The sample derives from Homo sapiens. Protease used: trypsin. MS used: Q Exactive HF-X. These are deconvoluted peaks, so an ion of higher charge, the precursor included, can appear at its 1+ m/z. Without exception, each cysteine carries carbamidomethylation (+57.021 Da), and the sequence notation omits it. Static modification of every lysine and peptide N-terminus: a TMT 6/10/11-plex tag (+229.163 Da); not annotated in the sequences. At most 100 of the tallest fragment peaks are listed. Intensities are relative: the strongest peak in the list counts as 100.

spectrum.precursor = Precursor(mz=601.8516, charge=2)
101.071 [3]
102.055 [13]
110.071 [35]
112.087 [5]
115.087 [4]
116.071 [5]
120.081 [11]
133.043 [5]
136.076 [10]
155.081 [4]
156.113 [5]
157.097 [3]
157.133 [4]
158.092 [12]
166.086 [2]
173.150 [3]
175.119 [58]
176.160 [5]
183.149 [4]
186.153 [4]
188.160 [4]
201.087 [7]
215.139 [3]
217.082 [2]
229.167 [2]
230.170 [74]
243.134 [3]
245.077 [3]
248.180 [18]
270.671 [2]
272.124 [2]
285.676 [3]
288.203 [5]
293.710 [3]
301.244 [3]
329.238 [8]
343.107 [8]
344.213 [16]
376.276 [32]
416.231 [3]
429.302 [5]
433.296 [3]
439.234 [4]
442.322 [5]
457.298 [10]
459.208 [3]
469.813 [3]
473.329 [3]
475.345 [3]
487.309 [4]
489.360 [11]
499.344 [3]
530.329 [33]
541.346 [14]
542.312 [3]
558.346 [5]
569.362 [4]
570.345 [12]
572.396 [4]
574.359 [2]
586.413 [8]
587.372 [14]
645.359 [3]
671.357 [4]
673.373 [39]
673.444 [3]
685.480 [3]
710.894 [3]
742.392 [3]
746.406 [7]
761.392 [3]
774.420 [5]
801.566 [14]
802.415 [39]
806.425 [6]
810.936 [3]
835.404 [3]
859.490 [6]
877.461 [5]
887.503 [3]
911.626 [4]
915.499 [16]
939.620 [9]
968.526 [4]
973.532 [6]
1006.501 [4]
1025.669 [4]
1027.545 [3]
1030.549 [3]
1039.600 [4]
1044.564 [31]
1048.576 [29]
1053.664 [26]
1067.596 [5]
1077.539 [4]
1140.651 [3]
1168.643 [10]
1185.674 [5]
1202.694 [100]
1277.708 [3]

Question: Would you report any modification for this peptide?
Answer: Yes. On the peptide: deamidation on N4.

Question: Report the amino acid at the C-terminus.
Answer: Residue: arginine (R).

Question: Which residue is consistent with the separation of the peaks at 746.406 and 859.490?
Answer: The difference is 113.084, which corresponds to leucine or isoleucine (L/I), residue mass 113.084.

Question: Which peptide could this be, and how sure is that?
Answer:
#1 NITN(+0.98)ELLR (99%)

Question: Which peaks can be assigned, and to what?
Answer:
102.055	imm E
112.087	imm R-NH3
158.092	y1-NH3
175.119	y1
230.170	whole tag
288.203	y2
344.213	b1
429.302	a2
457.298	b2
459.208	int. ITN(+0.98)E
530.329	y4
558.346	b3
645.359	y5
673.373	b4
746.406	y6
774.420	a5
802.415	b5
859.490	y7
887.503	a6
915.499	b6
1202.694	precursor

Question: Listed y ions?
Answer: y1, y2, y4, y5, y6 and y7.